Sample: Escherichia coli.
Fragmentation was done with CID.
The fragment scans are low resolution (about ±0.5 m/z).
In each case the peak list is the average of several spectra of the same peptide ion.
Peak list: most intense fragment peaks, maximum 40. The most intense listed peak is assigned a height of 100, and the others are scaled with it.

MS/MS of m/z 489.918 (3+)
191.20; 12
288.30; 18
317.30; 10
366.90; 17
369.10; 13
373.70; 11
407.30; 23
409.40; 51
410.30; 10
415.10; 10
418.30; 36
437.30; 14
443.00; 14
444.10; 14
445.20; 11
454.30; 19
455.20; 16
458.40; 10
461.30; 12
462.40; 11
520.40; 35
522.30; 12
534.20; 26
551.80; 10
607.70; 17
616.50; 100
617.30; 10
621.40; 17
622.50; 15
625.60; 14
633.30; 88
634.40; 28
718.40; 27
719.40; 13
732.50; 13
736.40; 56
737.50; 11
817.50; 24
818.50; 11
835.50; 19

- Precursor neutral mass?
  Using (m/z − 1.00728) × 3, the mass is 1466.732 Da.

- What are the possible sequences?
  AFEDAVVDTLM[Oxidation]IK, 99%

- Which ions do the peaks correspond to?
  616.50 [y11-H2O++] | 633.30 [b6+] | 736.40 [y6+] | 409.40 [y7-H2O++] | 418.30 [y7++] | 520.40 [y4+] | 634.40 [b6+ M+1] | 718.40 [y6-H2O+] | 534.20 [b5+] | 817.50 [y7-H2O+] | 407.30 [y3+] | 835.50 [y7+] | 366.90 [b7++] | 621.40 [y5+] | 625.60 [y11++] | 732.50 [b7+] | 719.40 [y6-H2O+ M+1] | 522.30 [b10-H2O++] | 191.20 [a2+] | 737.50 [y6+ M+1] | 818.50 [y7-H2O+ M+1] | 317.30 [b6++]

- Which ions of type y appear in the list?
  y3, y4, y5, y6, y7 and y11.

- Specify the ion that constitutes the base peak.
  For m/z 616.50, the assignment is y11-H2O++: the last 11 residues (EDAVVDTLMIK), charge 2+ after loss of water.